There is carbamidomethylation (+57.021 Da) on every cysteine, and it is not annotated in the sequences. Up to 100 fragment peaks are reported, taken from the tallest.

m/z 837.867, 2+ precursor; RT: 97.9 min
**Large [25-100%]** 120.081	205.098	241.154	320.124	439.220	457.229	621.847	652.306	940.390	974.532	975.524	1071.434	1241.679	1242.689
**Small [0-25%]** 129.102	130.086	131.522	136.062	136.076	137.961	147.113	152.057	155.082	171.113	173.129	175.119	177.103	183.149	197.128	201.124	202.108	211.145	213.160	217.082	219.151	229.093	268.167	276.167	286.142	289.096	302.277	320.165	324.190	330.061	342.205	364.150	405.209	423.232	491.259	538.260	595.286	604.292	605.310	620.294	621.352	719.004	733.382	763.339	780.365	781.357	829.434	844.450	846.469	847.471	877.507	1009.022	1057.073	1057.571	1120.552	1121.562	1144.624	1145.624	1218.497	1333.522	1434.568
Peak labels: 175.119 = y(1) +R, 276.167 = y(2) +T, 423.232 = y(3) +F, 538.260 = y(4) +D, 595.286 = y(5) +G, 652.306 = y(6) +G, 780.365 = y(7) +Q, 940.390 = y(8) +C, 1071.434 = y(9) +M, 1218.497 = y(10) +F, 1333.522 = y(11) +D, 1434.568 = y(12) +T, 241.154 = b(2) +(fo)-VI, 342.205 = b(3) +T, 457.229 = b(4) +D, 604.292 = b(5) +F, 763.339 = y(7)-NH3, 324.190 = b(3)-H2O, 439.220 = b(4)-H2O, 213.160 = a(2), 320.124 = int GDF, 364.150 = int TDF, 120.081 = immonium F
Candidate sequences: {"(fo)-VITDFMCQGGDFTR": "90%"}
Mods: formylation on the N-terminus
Molecular formula: C71H107N19O24S2
Bonds covered: 12 of 13
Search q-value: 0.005
Protein's organism: Ectocarpus siliculosus

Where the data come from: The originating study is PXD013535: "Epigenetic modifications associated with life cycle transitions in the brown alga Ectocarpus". This sample is of Ectocarpus siliculosus origin. Recorded for this sample: strain: Ec32; material: histones from isolated nuclei; extract: acid-extracted histones, SDS-PAGE gel band, protease digest. Protein cleavage by trypsin. Acquisition: HCD on Q Exactive HF-X.